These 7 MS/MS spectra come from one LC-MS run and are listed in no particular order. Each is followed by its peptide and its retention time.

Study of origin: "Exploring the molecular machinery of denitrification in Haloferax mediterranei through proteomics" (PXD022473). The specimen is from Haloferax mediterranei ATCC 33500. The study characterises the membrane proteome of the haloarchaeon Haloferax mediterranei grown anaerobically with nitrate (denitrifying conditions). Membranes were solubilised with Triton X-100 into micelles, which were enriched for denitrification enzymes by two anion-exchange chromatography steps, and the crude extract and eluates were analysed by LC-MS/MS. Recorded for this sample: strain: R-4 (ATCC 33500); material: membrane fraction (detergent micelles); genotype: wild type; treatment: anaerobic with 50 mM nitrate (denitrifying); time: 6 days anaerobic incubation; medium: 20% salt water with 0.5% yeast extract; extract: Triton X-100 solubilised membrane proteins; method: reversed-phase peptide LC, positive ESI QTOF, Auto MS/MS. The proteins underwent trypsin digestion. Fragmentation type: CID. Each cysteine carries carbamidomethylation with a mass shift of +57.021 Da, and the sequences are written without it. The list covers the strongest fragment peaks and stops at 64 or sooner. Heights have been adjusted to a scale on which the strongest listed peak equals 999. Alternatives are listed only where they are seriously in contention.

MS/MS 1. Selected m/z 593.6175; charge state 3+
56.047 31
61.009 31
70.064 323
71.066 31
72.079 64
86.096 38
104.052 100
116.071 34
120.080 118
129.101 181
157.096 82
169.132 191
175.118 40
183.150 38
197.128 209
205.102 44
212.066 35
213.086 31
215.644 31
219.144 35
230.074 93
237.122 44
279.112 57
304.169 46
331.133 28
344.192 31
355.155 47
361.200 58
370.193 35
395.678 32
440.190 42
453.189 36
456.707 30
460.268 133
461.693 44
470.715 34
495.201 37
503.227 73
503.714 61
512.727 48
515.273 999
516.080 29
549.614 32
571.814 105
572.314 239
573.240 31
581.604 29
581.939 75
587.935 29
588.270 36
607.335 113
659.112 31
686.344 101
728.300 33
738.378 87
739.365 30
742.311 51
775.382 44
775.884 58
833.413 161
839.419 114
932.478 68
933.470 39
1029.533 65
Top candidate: DNGSRPDPTTMFVWR (prob. 99%)
Explained peaks:
175.118,y1+ +R
361.200,y2+ +W
460.268,y3+ +V
607.335,y4+ +F
304.169,y4++
738.378,y5+ +M
839.419,y6+ +T
775.382,y13++
230.074,b2+ +DN
742.311,b7+
470.715,b9++ +PT
212.066,b2-H2O+
512.727,b10-NH3++
587.935,prec-NH3+++
70.064,immonium P
72.079,immonium V
104.052,immonium M
120.080,immonium F
588.270,prec-NH3+++ 13C
775.884,y13++ 13C
Retention time: 73.8 min

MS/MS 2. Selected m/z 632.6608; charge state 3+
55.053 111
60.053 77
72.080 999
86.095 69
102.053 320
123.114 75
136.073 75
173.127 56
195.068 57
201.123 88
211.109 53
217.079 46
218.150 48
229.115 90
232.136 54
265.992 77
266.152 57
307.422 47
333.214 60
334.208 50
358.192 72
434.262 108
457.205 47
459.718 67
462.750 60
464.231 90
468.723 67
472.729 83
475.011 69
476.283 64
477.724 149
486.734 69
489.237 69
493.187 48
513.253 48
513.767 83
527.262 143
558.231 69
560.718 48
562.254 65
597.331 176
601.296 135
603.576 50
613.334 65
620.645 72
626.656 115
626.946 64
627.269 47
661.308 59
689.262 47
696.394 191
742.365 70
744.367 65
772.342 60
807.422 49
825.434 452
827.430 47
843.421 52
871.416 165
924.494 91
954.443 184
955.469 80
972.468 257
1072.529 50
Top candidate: VERIDEETVEVYTSVK (prob. 99%)
Explained peaks:
333.214,y3+ +SVK
434.262,y4+ +T
597.331,y5+ +Y
696.394,y6+ +V
825.434,y7+ +E
924.494,y8+ +V
462.750,y8++
229.115,b2+ +VE
613.334,b5+ +RID
742.365,b6+ +E
871.416,b7+ +E
972.468,b8+ +T
486.734,b8++
807.422,y7-H2O+
211.109,b2-H2O+
954.443,b8-H2O+
477.724,b8-H2O++
527.262,b9-H2O++
201.123,a2+
843.421,a7+
626.656,prec-H2O+++
72.080,immonium V
86.095,immonium L/I
136.073,immonium Y
Retention time: 59.0 min

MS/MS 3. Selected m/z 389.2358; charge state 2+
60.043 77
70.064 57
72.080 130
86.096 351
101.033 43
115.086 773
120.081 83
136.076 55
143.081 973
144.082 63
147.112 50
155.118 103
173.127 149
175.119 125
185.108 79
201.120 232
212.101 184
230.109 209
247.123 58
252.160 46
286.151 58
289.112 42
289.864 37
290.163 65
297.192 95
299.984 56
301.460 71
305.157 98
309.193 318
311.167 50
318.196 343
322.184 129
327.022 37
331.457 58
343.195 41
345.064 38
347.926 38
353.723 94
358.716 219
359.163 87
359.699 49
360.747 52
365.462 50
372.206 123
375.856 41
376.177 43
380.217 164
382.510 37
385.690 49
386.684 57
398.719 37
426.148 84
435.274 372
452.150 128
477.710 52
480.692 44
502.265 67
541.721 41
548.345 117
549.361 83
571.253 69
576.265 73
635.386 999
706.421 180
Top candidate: AASLIFR (prob. 99%)
Explained peaks:
175.119,y1+ +R
322.184,y2+ +F
435.274,y3+ +I
548.345,y4+ +L
635.386,y5+ +S
318.196,y5++
706.421,y6+ +A
353.723,y6++
143.081,b2+ +AA
230.109,b3+ +S
343.195,b4+ +L
305.157,y2-NH3+
309.193,y5-H2O++
212.101,b3-H2O+
115.086,a2+
86.096,immonium L/I
120.081,immonium F
Retention time: 49.7 min

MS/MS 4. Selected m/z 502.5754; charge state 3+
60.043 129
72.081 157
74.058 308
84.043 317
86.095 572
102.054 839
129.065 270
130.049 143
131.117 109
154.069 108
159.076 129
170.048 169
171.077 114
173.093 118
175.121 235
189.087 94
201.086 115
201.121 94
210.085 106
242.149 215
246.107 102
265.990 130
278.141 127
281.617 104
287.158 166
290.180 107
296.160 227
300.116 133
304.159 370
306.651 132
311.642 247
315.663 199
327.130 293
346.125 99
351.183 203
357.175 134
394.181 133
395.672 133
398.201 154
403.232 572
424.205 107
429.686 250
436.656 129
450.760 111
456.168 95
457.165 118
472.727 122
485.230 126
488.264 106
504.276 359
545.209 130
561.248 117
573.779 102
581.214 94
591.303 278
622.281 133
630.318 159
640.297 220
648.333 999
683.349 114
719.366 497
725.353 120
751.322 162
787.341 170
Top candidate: EALQDTEAGSTVER (prob. 99%)
Explained peaks:
175.121,y1+ +R
304.159,y2+ +E
403.232,y3+ +V
504.276,y4+ +T
591.303,y5+ +S
296.160,y5++
648.333,y6+ +G
719.366,y7+ +A
201.086,b2+ +EA
787.341,b7+
287.158,y5-H2O++
630.318,y6-H2O+
315.663,y6-H2O++
351.183,y7-H2O++
640.297,b6-H2O+
102.054,a1+
173.093,a2+
129.065,AG internal
171.077,ST-H2O internal
189.087,ST internal
201.121,TV internal
242.149,LQ internal
246.107,GST internal
346.125,DTE internal
357.175,LQD internal
60.043,immonium S
72.081,immonium V
84.043,immonium E-H2O
86.095,immonium L/I
Retention time: 29.0 min

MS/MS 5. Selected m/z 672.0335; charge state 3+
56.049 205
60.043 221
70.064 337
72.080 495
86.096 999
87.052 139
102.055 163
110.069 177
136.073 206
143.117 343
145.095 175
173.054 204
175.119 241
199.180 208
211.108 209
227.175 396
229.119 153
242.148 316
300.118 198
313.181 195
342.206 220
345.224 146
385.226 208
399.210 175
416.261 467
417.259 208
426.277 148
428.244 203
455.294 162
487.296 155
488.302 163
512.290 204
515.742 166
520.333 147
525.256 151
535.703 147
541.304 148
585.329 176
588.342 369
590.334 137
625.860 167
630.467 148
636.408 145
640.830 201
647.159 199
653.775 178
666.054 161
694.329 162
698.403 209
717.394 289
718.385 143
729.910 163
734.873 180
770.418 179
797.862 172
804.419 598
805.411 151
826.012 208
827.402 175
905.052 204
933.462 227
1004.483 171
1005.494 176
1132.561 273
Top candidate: LLDSVGIALGAAESETAAAVR (prob. 99%)
Explained peaks:
175.119,y1+ +R
345.224,y3+ +AV
416.261,y4+ +A
487.296,y5+ +A
588.342,y6+ +T
717.394,y7+ +E
804.419,y8+ +S
933.462,y9+ +E
1004.483,y10+ +A
1132.561,y12+ +GA
227.175,b2+ +LL
342.206,b3+ +D
585.329,b6+ +SVG
698.403,b7+ +I
199.180,a2+
242.148,GIA internal
72.080,immonium V
86.096,immonium L/I
102.055,immonium E
1005.494,y10+ 13C
Retention time: 94.4 min

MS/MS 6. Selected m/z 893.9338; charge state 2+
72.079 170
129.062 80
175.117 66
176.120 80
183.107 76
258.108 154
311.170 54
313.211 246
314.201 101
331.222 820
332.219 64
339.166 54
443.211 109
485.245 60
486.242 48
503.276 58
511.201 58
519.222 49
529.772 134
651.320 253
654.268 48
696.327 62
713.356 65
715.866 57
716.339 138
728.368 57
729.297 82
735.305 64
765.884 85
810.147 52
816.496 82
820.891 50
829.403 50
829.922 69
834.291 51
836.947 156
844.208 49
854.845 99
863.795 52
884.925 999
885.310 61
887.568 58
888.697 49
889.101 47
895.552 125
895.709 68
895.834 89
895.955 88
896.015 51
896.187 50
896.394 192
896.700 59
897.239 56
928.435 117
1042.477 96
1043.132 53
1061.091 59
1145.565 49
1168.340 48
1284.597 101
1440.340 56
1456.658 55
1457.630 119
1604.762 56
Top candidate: EQVENELAELEGDRR (prob. 99%)
Explained peaks:
175.117,y1+ +R
331.222,y2+ +R
503.276,y4+ +GD
651.320,y11++
829.403,y14++ +QVE
258.108,b2+ +EQ
729.297,b6+
1042.477,b9+ +LAE
1284.597,b11+ +LE
1456.658,b13+ +GD
313.211,y2-H2O+
486.242,y4-NH3+
728.368,y6-NH3+
928.435,y8-NH3+
820.891,y14-NH3++
339.166,b3-H2O+
896.394,b8-NH3+
884.925,prec-H2O++
443.211,ELAE internal
72.079,immonium V
Retention time: 58.0 min

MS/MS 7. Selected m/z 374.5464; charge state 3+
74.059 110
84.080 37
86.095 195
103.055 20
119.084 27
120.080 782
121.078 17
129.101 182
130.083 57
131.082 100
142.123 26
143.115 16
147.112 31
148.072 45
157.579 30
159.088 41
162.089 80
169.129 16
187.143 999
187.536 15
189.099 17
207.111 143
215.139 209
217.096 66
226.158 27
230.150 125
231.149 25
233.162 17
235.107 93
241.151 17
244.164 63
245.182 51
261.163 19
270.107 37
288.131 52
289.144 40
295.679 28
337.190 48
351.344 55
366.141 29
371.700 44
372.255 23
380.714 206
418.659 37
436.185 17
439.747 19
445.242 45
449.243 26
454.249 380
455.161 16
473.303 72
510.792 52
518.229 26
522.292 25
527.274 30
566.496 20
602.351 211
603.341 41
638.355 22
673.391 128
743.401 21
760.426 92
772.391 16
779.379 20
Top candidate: TIFSAETKPK (prob. 99%)
Explained peaks:
147.112,y1+ +K
74.059,y1++
244.164,y2+ +P
372.255,y3+ +K
473.303,y4+ +T
602.351,y5+ +E
673.391,y6+ +A
760.426,y7+ +S
380.714,y7++
454.249,y8++ +F
510.792,y9++ +I
215.139,b2+ +TI
449.243,b4+ +FS
129.101,y1-H2O+
743.401,y7-NH3+
445.242,y8-H2O++
187.143,a2+
207.111,FS-CO internal
217.096,FS-H2O internal
230.150,TK internal
235.107,FS internal
84.080,immonium K-NH3
86.095,immonium L/I
120.080,immonium F
Retention time: 29.1 min